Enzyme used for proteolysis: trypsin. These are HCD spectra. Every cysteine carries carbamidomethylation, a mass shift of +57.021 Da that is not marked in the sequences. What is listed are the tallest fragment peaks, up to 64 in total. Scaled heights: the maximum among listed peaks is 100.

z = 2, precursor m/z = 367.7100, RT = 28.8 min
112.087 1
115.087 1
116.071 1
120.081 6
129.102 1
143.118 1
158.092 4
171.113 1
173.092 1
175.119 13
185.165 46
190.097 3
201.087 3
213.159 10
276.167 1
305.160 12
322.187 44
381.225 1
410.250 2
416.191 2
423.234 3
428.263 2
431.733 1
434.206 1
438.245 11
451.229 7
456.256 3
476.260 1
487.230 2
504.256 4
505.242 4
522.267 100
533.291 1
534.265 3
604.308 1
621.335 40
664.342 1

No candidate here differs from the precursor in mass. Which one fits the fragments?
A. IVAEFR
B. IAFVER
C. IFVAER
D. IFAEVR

IVAEFR, candidate A.

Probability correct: 0.90
Peak identities:
mz,ion
522.27,y(4)
185.17,a(2)
322.19,y(2)
621.34,y(5)
175.12,y(1)
305.16,y(2)-NH3
213.16,b(2)
451.23,y(3)
120.08,Imm-F
158.09,y(1)-NH3
505.24,y(4)-NH3
504.26,y(4)-H2O
201.09,int AE
171.11,int VA
173.09,int AE-CO
112.09,Imm-R-NH3
604.31,y(5)-NH3
143.12,int VA-CO
434.21,y(3)-NH3